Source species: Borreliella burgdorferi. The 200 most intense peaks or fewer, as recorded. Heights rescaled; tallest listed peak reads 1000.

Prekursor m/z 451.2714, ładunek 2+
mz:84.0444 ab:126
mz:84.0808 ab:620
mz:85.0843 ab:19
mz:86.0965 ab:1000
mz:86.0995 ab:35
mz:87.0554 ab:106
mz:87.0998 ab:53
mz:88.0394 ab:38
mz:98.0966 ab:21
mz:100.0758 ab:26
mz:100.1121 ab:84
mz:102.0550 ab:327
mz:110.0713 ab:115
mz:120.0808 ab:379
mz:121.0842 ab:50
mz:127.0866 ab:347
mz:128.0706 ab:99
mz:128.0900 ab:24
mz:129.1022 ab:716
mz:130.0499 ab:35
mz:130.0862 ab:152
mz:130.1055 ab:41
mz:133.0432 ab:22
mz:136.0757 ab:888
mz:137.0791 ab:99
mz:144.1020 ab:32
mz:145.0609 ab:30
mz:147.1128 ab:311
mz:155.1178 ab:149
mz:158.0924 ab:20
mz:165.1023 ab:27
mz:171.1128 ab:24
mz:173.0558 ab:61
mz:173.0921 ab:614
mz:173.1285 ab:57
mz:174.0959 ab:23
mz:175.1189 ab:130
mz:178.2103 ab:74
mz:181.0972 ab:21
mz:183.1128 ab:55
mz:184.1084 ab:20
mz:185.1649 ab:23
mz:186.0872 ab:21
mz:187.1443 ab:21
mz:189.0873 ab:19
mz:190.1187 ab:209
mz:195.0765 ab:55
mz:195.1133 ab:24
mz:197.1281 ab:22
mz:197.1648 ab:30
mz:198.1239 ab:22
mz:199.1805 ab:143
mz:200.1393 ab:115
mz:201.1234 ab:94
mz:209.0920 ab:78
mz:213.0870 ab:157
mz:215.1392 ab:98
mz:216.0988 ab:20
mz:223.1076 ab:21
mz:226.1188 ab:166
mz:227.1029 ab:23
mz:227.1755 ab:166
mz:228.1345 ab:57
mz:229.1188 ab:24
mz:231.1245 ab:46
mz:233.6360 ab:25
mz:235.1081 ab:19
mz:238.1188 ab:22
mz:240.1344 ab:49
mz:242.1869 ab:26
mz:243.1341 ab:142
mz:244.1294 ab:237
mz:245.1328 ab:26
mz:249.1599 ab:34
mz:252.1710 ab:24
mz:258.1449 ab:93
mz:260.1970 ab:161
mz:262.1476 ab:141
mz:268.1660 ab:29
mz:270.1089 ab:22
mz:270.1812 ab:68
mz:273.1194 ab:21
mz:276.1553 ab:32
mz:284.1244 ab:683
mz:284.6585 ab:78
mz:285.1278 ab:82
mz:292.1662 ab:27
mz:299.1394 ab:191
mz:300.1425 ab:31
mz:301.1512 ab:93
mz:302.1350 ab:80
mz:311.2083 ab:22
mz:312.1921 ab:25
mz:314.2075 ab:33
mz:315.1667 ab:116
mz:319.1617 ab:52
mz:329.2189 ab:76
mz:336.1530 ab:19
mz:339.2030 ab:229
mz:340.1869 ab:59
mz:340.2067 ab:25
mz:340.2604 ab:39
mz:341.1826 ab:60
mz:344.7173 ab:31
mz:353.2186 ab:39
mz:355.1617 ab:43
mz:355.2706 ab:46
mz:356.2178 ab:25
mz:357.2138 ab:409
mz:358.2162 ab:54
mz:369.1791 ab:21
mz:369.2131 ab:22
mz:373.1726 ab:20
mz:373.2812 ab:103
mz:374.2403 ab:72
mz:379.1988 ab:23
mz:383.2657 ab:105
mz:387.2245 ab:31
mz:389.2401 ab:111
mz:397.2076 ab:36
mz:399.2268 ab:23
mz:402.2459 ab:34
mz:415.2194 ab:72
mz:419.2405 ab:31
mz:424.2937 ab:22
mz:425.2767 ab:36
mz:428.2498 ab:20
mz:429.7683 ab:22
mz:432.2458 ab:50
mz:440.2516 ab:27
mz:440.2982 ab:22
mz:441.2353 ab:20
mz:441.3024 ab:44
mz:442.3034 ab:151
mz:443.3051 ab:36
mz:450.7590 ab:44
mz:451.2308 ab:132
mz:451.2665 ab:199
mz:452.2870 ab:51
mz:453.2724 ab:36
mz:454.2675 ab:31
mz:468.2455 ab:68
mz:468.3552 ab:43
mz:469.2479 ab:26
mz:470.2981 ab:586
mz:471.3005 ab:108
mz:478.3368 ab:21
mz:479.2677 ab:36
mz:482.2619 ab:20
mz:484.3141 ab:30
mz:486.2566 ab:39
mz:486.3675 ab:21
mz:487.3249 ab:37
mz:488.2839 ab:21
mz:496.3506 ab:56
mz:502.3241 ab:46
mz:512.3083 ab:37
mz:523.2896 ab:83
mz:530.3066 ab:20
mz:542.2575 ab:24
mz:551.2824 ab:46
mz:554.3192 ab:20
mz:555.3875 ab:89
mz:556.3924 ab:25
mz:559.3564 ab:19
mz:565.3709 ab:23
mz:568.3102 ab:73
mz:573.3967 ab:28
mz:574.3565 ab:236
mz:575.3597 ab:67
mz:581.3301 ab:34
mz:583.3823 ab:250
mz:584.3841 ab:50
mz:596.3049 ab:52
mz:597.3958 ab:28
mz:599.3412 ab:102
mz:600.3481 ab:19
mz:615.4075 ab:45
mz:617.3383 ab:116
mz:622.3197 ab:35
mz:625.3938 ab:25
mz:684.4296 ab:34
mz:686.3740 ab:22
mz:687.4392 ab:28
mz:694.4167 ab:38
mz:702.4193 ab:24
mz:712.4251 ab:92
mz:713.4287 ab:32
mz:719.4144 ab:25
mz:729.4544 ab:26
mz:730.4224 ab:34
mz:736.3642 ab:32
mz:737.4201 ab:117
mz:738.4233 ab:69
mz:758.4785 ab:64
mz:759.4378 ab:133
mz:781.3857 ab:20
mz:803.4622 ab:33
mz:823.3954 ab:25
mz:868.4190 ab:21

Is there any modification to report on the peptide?
Yes, it bears deamidation on N2.

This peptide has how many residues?
8 residues long.

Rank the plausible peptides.
KN[Deamidated]ILGDIK
Certainty: 0.99
Alternatives: none

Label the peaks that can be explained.
- Imm-K-NH3, 84.0808
- Imm-K-NH3 13C, 85.0843
- Imm-L/I, 86.0965
- Imm-L/I 13C, 87.0998
- Imm-D, 88.0394
- y1-H2O, 129.1022
- y1-NH3, 130.0862
- y1-H2O 13C, 130.1055
- y1, 147.1128
- b2-H2O, 226.1188
- b2-NH3, 227.1029
- y2-H2O, 242.1869
- b2, 244.1294
- b2 13C, 245.1328
- y2, 260.1970
- a3, 329.2189
- b3-H2O, 339.2030
- b3-NH3, 340.1869
- b3-H2O 13C, 340.2067
- b3, 357.2138
- b3 13C, 358.2162
- b7-H2O²⁺, 369.2131
- y7²⁺, 387.2245
- int. N[Deamidated]ILG, 399.2268
- y4-NH3, 415.2194
- y4, 432.2458
- a4, 442.3034
- a4 13C, 443.3051
- precursor²⁺, 451.2665
- b4-NH3, 453.2724
- b4, 470.2981
- b4 13C, 471.3005
- b7-H2O, 737.4201
- b7-H2O 13C, 738.4233

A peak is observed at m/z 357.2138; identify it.
mz=357.2138; ion=b3; description=the first 3 residues (KNI), charge 1+

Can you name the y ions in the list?
y1, y2, y4 and y7.

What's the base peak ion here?
The peak at m/z 86.0965 comes from Imm-L/I, that is, the immonium ion of leucine or isoleucine.